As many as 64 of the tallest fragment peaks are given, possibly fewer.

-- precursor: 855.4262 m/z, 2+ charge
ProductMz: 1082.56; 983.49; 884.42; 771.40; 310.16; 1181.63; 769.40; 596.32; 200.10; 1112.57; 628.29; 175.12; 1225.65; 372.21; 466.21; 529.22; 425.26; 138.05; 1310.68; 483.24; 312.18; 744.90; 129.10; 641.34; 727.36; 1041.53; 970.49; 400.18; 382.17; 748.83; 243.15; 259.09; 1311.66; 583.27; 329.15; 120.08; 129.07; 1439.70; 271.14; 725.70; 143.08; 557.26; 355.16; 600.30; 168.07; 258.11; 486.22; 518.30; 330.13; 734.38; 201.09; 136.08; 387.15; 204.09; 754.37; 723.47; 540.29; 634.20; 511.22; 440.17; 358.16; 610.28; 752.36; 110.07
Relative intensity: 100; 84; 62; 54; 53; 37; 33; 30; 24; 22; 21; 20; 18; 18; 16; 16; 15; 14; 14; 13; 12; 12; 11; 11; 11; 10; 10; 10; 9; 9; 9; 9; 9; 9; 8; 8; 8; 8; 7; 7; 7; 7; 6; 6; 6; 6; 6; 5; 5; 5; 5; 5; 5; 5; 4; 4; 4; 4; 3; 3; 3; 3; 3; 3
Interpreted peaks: y9 (1082.56) | y8 (983.49) | y7 (884.42) | y10 (1181.63) | y6 (769.40) | b3 (200.10) | b7 (628.29) | y1 (175.12) | b6 (529.22) | y3 (425.26) | y11 (1310.68) | y8-18(2+) (483.24) | y2 (312.18) | y5 (641.34) | b8 (727.36) | b5 (400.18) | b5-18 (382.17) | a4 (243.15) | internal-EE (259.09) | internal-AGAE (329.15) | internal-AG (129.07) | y12 (1439.70) | b4 (271.14) | b2 (143.08) | a7 (600.30) | internal-GAE (258.11) | internal-AEE (330.13) | internal-AE (201.09) | internal-GAEE (387.15) | y4 (540.29) | b6-18 (511.22) | internal-EEV (358.16) | b7-18 (610.28) | imm. H (110.07)
Assignment: AAGAEEVVVDQTDIHR (high)
Calculated monoisotopic mass: 1708.8380 Da; Mass error: -0.1 ppm; Matched intensity: 61%; Bonds covered: 14 of 15; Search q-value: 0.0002; Protein match: NAD+ synthase, putative (Tb11.01.6500, Q381U8); Location: 103-118; Protein's organism: Trypanosoma brucei; Precursor neutral mass: 1708.838 Da; Stretches of unproven order: none

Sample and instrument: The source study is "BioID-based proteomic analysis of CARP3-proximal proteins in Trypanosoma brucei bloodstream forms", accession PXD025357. The origin of the sample is Trypanosoma brucei. Proteins were proteolysed with trypsin. Mass spectrometer: Q Exactive. The software merged each recognised isotope cluster into one peak at charge 1.